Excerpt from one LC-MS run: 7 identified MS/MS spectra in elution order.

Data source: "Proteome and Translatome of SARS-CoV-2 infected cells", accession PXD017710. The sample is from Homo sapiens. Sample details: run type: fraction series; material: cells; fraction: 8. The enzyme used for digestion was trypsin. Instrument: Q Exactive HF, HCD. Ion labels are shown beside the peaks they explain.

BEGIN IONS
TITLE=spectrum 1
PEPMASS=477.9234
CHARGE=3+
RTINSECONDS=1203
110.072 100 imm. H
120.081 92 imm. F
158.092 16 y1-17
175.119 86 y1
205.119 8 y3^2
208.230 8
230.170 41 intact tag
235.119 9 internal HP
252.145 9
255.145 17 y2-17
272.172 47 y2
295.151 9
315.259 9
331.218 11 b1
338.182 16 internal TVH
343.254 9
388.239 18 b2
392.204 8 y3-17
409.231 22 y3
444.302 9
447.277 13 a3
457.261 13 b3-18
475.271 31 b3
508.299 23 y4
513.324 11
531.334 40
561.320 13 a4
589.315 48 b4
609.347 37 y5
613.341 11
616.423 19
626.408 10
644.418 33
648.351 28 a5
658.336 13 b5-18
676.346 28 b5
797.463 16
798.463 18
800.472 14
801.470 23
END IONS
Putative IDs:
- [TMT6plex]-TGSNSFTVHPR: 99%

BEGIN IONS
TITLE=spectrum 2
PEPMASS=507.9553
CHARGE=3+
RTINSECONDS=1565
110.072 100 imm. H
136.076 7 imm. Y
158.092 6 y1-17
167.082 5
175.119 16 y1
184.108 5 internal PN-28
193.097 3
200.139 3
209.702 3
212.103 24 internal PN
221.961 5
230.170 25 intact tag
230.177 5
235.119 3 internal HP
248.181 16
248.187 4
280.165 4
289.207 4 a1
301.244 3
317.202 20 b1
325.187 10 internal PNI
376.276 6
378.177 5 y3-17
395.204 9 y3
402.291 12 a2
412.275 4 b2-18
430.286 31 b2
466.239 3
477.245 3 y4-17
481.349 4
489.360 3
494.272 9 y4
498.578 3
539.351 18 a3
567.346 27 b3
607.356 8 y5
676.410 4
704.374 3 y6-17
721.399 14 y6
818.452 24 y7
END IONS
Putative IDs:
- [TMT6plex]-SLHHPNIVGYR: 99%

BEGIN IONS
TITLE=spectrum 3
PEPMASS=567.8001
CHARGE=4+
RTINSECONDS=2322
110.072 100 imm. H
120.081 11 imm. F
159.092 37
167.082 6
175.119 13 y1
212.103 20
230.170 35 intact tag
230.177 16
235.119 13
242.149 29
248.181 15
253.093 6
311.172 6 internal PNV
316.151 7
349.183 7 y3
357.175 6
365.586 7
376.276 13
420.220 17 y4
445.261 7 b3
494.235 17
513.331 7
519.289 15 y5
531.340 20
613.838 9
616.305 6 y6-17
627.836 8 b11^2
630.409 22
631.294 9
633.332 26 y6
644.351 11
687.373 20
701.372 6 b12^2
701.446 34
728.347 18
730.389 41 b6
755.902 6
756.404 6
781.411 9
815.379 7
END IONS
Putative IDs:
- [TMT6plex]-TGGIGDSRPPSFHPNVASSR: 90%

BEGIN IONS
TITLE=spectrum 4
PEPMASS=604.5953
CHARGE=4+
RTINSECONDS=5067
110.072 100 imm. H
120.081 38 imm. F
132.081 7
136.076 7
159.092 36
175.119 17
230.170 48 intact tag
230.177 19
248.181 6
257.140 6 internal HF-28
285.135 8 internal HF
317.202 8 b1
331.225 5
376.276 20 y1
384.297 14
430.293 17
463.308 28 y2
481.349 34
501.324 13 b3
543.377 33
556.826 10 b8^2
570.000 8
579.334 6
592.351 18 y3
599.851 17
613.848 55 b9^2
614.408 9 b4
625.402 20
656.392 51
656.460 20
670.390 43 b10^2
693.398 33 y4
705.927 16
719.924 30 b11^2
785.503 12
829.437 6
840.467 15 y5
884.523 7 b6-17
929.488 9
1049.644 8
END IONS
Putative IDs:
- [TMT6plex]-SIAIMRPNNLVHFTESK[TMT6plex]: 99%

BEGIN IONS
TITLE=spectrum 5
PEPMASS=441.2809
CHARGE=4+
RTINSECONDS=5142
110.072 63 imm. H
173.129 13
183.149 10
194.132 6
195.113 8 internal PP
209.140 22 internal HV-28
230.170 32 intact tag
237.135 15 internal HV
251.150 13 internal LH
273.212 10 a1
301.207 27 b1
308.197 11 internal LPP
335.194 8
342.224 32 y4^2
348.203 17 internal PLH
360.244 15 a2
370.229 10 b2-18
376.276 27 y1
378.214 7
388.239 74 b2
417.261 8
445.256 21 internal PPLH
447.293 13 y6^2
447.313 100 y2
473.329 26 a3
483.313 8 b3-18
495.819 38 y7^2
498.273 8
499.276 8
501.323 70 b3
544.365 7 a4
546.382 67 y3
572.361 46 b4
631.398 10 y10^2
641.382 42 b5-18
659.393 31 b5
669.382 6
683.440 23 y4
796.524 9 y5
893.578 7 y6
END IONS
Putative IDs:
- [TMT6plex]-ASLASLPPLHVAK[TMT6plex]: 99%

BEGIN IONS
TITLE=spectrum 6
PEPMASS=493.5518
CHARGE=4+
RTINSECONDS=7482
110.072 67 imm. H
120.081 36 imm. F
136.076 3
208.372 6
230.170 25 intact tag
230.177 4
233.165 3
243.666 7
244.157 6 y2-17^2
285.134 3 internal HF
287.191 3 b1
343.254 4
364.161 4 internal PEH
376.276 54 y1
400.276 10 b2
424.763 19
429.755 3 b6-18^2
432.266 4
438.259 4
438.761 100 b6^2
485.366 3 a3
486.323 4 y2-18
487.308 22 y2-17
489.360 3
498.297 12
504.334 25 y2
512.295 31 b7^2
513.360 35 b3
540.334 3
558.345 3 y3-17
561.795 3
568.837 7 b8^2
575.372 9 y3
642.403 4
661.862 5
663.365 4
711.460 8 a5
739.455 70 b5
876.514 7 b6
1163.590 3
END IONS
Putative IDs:
- [TMT6plex]-GLLPEHFLFLAQK[TMT6plex]: 99%

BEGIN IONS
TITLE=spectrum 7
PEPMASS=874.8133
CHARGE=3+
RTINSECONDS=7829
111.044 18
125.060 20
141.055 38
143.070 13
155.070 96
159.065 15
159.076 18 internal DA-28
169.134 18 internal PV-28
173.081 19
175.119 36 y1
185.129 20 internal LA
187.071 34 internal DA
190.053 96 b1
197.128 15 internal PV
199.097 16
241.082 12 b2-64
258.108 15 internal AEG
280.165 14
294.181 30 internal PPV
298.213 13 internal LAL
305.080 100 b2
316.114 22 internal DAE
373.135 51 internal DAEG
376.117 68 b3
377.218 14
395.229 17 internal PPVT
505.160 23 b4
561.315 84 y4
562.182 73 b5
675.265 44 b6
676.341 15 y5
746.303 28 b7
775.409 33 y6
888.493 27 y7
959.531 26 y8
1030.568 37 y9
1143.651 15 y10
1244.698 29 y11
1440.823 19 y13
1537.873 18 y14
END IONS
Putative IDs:
- [Acetyl]-M[Oxidation]DAEGLALLLPPVTLAALVDSWLR: 99%